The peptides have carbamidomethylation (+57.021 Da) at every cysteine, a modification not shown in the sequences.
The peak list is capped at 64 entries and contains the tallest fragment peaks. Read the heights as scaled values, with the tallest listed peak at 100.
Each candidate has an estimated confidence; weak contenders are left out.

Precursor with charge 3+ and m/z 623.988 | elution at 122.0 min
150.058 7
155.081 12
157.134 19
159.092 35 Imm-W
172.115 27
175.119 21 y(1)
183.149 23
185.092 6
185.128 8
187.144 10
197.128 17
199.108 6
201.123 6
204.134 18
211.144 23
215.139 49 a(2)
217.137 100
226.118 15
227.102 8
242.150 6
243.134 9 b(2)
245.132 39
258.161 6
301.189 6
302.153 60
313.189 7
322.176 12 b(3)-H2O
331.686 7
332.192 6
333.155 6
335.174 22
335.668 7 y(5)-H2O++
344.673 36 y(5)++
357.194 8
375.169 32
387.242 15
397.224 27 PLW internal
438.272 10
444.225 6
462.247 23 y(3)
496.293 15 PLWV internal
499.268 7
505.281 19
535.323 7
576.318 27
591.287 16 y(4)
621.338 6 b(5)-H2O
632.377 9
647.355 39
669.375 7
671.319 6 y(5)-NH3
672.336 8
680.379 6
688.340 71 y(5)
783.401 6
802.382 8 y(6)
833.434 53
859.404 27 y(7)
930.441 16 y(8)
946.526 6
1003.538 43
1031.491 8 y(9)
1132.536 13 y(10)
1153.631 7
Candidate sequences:
1. ELPLWVTTAGNPETWR | 99%
Modified residues: none
Molecular formula: C86H128N22O25
Theoretical neutral mass: 1868.9421 Da
Bond coverage: 10 of 15
Order taken from the database: E1-L2, P3-V6, T14-W15
Probably mixed in: MLGLWAAGLMGK, charge 2, m/z 624.34; its peaks: y(2) 204.134, b(2) 245.132, b(3) 302.153, y(3) 335.174, y(5) 505.281, y(6) 576.318, y(7) 647.355, y(8) 833.434, y(10) 1003.538

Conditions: The study's record names Alteromonas macleodii and Ruegeria pomeroyi DSS-3. Conditions of this sample: strain: DSS-3; material: cells; medium: glucose + acetate. Enzyme used for proteolysis: trypsin. Tandem mass spectra were obtained on Orbitrap Fusion.